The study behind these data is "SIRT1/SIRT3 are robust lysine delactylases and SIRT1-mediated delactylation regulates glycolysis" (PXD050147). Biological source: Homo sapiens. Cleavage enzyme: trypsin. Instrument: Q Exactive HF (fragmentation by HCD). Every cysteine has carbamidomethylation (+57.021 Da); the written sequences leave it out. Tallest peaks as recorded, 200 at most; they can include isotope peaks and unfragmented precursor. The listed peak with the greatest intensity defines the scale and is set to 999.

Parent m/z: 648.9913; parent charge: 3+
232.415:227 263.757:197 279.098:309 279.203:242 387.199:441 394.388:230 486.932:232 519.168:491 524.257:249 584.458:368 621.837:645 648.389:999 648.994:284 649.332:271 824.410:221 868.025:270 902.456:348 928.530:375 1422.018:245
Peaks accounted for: [(387.20, "y3 +PDR"), (524.26, "y4 +H"), (902.46, "y7 +IQH"), (621.84, "y10^2 +AK[+42.0106]V"), (519.17, "b4"), (279.10, "YD internal")]
Peptide: [-17.0265]-QEYDALAK[+42.0106]VIQHHPDR
Match confidence: 90%
Calculated monoisotopic mass: 1943.9490 Da
Cleavages seen: 5 of 15
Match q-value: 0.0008
Protein's organism: Homo sapiens